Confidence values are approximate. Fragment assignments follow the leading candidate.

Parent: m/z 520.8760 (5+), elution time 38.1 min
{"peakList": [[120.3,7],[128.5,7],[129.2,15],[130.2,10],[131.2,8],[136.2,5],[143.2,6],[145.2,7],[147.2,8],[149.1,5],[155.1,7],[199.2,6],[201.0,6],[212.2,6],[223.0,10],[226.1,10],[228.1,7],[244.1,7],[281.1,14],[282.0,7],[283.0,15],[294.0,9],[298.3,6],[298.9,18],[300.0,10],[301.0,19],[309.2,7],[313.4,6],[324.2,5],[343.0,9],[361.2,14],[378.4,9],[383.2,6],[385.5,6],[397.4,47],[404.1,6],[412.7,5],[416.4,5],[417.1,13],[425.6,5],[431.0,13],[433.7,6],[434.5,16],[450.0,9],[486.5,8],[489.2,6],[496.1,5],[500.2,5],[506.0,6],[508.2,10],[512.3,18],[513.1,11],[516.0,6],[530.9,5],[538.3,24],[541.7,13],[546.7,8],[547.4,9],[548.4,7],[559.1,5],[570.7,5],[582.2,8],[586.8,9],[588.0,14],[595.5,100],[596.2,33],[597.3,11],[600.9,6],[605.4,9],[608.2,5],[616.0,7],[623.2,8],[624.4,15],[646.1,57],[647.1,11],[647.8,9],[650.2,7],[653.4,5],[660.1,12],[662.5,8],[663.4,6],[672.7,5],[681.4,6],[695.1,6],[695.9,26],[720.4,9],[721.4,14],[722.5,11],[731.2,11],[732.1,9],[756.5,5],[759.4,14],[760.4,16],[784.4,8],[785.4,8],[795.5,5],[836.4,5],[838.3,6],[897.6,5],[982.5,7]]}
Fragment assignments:
ion	m/z
b5	489.2
y11++ or y6-H2O	595.5
y12++	646.1
y13++	695.9
y14++	731.2
y15++	759.4
Peptide call: GTAVC(+57.02)HWTVAGAVTPPERPAAKPAR - 0.98
Modifications: carbamidomethylation on C5 | Elemental formula: C114H182N36O32S | Theoretical neutral mass: 2599.3442 Da | Intensity explained: 20% | Backbone bonds with an ion: 5 of 24 | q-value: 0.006 | Protein match: Secreted protein (KEC54_22260, A0AAX3WCR0) | Protein positions: 121-145 | Species: Methylorubrum extorquens | Measured neutral mass: 2599.344 Da | Residues the ladder does not order: G1-C5, H6-A10, T14-R25

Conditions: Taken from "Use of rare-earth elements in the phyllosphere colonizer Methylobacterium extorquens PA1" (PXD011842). This sample is of Methylorubrum extorquens PA1 origin. Conditions of this sample: strain: PA1; material: bacterial cells; setting: in planta (Arabidopsis thaliana phyllosphere). Digest: trypsin. Instrument and fragmentation method: Orbitrap Fusion, HCD. MS2 resolution: low (0.5 m/z tolerance).